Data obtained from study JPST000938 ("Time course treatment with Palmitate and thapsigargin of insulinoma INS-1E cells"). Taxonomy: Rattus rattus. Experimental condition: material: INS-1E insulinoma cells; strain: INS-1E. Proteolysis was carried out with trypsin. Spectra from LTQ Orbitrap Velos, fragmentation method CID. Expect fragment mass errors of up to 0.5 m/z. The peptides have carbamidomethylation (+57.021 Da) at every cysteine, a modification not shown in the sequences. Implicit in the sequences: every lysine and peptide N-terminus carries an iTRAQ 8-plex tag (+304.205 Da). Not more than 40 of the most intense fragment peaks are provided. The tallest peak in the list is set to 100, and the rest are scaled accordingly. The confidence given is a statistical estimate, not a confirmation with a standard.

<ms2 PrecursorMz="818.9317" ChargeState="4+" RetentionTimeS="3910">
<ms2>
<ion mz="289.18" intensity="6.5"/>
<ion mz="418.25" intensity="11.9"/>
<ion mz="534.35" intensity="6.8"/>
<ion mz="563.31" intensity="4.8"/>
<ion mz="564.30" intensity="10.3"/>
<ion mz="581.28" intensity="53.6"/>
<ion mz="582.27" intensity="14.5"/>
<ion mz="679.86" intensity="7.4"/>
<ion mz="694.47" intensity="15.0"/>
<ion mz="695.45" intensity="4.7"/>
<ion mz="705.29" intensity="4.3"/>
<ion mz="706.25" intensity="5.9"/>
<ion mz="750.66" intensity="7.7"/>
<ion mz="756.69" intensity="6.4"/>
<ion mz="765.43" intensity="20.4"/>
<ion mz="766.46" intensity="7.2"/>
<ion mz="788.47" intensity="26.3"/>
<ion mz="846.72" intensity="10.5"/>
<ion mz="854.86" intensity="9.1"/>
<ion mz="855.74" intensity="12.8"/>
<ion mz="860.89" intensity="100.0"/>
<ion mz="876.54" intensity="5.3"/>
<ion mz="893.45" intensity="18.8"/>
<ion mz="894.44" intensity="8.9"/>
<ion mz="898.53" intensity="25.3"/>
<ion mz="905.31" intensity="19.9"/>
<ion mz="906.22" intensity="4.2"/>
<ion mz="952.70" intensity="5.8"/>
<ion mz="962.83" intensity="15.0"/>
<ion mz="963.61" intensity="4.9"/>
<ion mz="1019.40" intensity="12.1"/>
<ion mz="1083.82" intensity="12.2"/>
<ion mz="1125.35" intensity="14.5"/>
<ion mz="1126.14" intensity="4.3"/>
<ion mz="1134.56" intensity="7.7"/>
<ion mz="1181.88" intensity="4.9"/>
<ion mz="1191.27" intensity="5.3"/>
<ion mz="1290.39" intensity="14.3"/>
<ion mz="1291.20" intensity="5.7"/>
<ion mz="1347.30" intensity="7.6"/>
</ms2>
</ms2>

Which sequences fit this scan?
1. DIQHAVVNLDNSVVDLETLQALYENR (99%)

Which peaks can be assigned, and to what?
289.18,y2
418.25,y3
581.28,y4
694.47,y5
765.43,y6
893.45,y7
534.35,b7 2+
855.74,b13 2+
905.31,b14 2+
962.83,b15 2+
1019.40,b16 2+
1083.82,b17 2+
1290.39,b21 2+
563.31,y4-H2O
564.30,y4-NH3
876.54,y7-NH3
846.72,b13-H2O 2+
1125.35,b18-H2O 2+
582.27,y4 13C
695.45,y5 13C
766.46,y6 13C
894.44,y7 13C